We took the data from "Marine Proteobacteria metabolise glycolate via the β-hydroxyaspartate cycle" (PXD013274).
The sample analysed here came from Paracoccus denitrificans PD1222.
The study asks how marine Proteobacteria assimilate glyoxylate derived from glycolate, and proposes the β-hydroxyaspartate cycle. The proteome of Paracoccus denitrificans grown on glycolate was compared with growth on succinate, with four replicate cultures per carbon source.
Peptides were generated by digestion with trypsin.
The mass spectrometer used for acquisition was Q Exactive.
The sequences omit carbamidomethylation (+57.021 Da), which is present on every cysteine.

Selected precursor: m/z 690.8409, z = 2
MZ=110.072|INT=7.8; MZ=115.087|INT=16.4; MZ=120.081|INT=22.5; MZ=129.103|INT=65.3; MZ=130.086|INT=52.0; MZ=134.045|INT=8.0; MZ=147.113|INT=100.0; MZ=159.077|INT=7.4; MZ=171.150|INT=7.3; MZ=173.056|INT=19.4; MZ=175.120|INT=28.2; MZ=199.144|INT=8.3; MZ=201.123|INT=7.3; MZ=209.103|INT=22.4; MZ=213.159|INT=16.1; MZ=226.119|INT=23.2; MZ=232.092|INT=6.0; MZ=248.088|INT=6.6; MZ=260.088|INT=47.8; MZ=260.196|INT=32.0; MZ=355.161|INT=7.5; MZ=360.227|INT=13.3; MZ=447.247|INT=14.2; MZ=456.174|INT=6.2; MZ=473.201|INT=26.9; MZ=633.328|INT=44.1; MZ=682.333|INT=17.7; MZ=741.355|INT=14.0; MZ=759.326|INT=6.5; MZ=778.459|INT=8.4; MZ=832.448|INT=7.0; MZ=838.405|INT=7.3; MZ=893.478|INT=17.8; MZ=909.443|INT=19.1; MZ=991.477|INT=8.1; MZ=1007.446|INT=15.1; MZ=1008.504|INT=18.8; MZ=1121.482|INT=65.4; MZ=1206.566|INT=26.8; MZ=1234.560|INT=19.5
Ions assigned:
ion	m/z
imm(F)	120.081
y1-18	129.103
y1-17	130.086
y1	147.113
b2	173.056
int. SL	201.123
a3	232.092
b3	260.088
y2	260.196
b4-18	355.161
y7^2	447.247
y11^2	633.328
prec-17^2	682.333
b7	759.326
y6	778.459
y7	893.478
y8-17	991.477
b9	1007.446
y8	1008.504
b10	1121.482
b11	1234.560
Suggested sequence: DGSLDDRFTNIK, probability 0.99
Mods: none
Calculated monoisotopic mass: 1379.6681 Da
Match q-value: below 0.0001
Protein's organism: Paracoccus denitrificans
Order taken from the database: F8-T9